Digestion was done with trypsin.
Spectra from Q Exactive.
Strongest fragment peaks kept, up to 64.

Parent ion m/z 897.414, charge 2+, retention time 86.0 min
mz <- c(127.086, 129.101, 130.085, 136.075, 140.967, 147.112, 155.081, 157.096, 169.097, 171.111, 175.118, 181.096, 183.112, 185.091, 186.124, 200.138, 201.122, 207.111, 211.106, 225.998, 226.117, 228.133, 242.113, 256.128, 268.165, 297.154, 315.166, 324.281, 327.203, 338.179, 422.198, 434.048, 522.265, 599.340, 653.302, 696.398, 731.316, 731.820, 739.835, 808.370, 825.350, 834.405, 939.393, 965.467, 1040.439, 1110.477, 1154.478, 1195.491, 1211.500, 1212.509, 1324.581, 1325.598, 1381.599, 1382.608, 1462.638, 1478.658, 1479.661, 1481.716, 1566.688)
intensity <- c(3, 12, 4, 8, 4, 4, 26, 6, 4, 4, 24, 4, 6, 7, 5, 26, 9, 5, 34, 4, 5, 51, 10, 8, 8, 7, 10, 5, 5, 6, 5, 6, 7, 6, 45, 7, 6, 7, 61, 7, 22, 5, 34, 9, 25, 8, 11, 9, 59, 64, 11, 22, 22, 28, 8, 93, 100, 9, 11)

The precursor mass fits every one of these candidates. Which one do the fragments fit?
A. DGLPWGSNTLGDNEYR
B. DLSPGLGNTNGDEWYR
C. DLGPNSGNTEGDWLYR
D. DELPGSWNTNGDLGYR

B - DLSPGLGNTNGDEWYR. b and y ions matched to peaks: 2 for A, 12 for B, 2 for C and 2 for D.

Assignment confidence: 90%
What each peak is: 127.09 internal PG-CO, 136.08 imm Y, 155.08 internal PG, 157.10 internal SP-CO, 171.11 internal GL, 175.12 y1, 185.09 internal SP, 201.12 a2, 211.11 b2-H2O, 228.13 internal GLG, 242.11 internal SPG, 268.17 internal PGL, 338.18 y2, 653.30 y4, 731.32 y13-NH3²⁺, 731.82 y13-NH3²⁺+i, 739.84 y13²⁺, 825.35 y6, 939.39 y7, 1040.44 y8, 1154.48 y9, 1211.50 y10, 1212.51 y10+i, 1324.58 y11, 1381.60 y12, 1382.61 y12+i, 1478.66 y13, 1479.66 y13+i